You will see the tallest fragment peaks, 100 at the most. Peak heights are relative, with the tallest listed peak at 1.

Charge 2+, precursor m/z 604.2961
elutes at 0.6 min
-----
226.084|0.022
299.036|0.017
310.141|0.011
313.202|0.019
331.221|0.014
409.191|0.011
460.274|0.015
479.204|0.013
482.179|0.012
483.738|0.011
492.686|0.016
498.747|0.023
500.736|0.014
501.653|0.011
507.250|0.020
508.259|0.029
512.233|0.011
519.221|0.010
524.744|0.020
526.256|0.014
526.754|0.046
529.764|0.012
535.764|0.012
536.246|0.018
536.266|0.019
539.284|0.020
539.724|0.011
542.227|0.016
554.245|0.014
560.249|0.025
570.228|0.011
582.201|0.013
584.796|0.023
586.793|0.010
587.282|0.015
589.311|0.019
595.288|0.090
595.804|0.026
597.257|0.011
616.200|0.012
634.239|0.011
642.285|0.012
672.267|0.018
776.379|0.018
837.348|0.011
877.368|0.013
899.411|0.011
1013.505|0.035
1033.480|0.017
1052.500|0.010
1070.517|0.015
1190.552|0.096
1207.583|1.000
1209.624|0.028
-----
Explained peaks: 331.221 -> y2, 589.311 -> y4, 1013.505 -> y8, 507.250 -> y8²⁺, 1070.517 -> y9, 535.764 -> y9²⁺, 310.141 -> b6²⁺, 877.368 -> b8, 1033.480 -> b9, 899.411 -> y7-NH3, 498.747 -> y8-NH3²⁺, 1052.500 -> y9-H2O, 526.754 -> y9-H2O²⁺, 595.288 -> precursor-H2O²⁺, 1207.583 -> precursor
Assignment: HGPPTEEERR (95%)
Modified residues: none | Chemical formula: C49H78N18O18 | Theoretical neutral mass: 1206.5741 Da | Mass error: +2.9 ppm | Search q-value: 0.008

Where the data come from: The sample was prepared from Adineta vaga. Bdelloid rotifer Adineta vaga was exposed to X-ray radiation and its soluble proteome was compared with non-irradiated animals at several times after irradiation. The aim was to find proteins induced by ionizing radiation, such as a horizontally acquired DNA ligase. Experimental condition: material: whole animal soluble protein extract. Enzymatic digestion was performed using trypsin. Spectra from timsTOF Pro.